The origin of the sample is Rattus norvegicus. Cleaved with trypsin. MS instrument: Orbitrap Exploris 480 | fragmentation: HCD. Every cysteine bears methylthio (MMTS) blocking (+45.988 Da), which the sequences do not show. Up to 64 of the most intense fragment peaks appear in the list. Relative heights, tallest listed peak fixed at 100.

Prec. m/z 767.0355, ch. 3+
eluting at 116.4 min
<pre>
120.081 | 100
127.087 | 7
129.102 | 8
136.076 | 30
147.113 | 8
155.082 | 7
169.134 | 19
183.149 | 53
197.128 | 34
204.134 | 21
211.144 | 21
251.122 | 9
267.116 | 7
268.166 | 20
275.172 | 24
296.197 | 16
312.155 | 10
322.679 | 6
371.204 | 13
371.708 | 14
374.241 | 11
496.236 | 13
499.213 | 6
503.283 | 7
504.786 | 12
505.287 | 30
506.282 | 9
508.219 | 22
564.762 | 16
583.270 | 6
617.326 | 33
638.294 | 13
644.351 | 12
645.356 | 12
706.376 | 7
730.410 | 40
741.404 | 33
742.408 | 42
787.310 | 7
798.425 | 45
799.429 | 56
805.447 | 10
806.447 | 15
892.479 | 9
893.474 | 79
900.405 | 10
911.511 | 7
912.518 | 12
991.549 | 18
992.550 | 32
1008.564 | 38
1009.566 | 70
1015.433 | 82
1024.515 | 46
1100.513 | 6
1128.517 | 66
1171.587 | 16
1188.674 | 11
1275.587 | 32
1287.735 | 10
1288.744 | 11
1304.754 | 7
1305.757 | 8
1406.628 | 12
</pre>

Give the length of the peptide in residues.
21 residues.

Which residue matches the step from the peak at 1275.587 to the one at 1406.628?
Spacing 131.041 -> methionine (M), residue mass 131.040.

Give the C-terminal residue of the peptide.
K, lysine.

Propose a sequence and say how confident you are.
1. DGTTHSTSLDLFMYLNEVAGK	confident

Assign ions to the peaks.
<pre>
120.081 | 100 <F immonium>
127.087 | 7 <unknown>
129.102 | 8 <y1-H2O>
136.076 | 30 <Y immonium>
147.113 | 8 <y1>
155.082 | 7 <unknown>
169.134 | 19 <unknown>
183.149 | 53 <unknown>
197.128 | 34 <unknown>
204.134 | 21 <y2>
211.144 | 21 <unknown>
251.122 | 9 <unknown>
267.116 | 7 <unknown>
268.166 | 20 <unknown>
275.172 | 24 <y3>
296.197 | 16 <unknown>
312.155 | 10 <unknown>
322.679 | 6 <unknown>
371.204 | 13 <unknown>
371.708 | 14 <unknown>
374.241 | 11 <y4>
496.236 | 13 <unknown>
499.213 | 6 <b10-H2O++>
503.283 | 7 <y5>
504.786 | 12 <unknown>
505.287 | 30 <unknown>
506.282 | 9 <unknown>
508.219 | 22 <b10++>
564.762 | 16 <b11++>
583.270 | 6 <unknown>
617.326 | 33 <y6>
638.294 | 13 <b12++>
644.351 | 12 <unknown>
645.356 | 12 <unknown>
706.376 | 7 <unknown>
730.410 | 40 <y7>
741.404 | 33 <unknown>
742.408 | 42 <unknown>
787.310 | 7 <unknown>
798.425 | 45 <unknown>
799.429 | 56 <unknown>
805.447 | 10 <unknown>
806.447 | 15 <unknown>
892.479 | 9 <unknown>
893.474 | 79 <y8>
900.405 | 10 <b9>
911.511 | 7 <unknown>
912.518 | 12 <unknown>
991.549 | 18 <unknown>
992.550 | 32 <unknown>
1008.564 | 38 <unknown>
1009.566 | 70 <unknown>
1015.433 | 82 <b10>
1024.515 | 46 <y9>
1100.513 | 6 <unknown>
1128.517 | 66 <b11>
1171.587 | 16 <y10>
1188.674 | 11 <unknown>
1275.587 | 32 <b12>
1287.735 | 10 <unknown>
1288.744 | 11 <unknown>
1304.754 | 7 <unknown>
1305.757 | 8 <unknown>
1406.628 | 12 <b13>
</pre>

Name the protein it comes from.
Argininosuccinate synthase (Ass1, P09034), residues 240 to 260.

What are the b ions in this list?
b9, b10, b11, b12 and b13.